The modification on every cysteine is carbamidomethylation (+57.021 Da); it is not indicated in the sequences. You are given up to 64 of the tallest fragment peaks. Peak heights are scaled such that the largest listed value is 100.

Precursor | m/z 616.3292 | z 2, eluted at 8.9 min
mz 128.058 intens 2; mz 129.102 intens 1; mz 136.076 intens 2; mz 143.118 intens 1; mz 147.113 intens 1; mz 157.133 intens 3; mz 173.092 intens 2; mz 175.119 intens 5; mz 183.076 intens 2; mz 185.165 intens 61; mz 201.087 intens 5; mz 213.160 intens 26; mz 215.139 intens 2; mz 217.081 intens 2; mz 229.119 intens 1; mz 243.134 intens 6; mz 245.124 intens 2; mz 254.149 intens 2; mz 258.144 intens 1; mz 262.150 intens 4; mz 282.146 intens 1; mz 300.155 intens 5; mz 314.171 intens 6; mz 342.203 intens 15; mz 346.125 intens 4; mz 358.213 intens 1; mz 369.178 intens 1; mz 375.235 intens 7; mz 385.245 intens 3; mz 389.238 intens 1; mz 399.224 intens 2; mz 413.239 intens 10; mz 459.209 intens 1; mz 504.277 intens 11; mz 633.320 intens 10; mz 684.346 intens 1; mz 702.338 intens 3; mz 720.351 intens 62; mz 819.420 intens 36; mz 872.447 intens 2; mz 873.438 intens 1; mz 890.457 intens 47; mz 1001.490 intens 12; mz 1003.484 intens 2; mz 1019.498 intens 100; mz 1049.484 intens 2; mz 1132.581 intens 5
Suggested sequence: VIEAVSEELSR
How sure: 0.99
Elemental formula: C52H90N14O20 | Calculated mass: 1230.6456 Da | Error: -1.4 ppm | Intensity explained: 95% | Bonds covered: 10 of 10 | Measured neutral mass: 1230.644 Da | Order not shown by the fragments: none
Explained peaks:
1019.498,y9
720.351,y6
185.165,a2
890.457,y8
819.420,y7
213.160,b2
342.203,b3
1001.490,y9-H2O
504.277,y4
633.320,y5
413.239,b4
375.235,y3
243.134,internal IE
314.171,internal IEA
175.119,y1
201.087,internal EA
1132.581,y10
300.155,internal EAV
262.150,y2
346.125,internal SEE
702.338,y6-H2O
385.245,a4
215.139,internal IE-CO
173.092,internal EA-CO
217.081,internal SE
872.447,y8-H2O
183.076,internal EA-H2O
245.124,y2-NH3
873.438,y8-NH3
459.209,internal SEEL
258.144,internal AVS
282.146,internal EAV-H2O

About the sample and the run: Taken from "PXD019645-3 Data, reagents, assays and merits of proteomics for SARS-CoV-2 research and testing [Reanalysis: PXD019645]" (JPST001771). Sample conditions: material: cells. Cleaved with trypsin. Spectrometer: Orbitrap Fusion Lumos.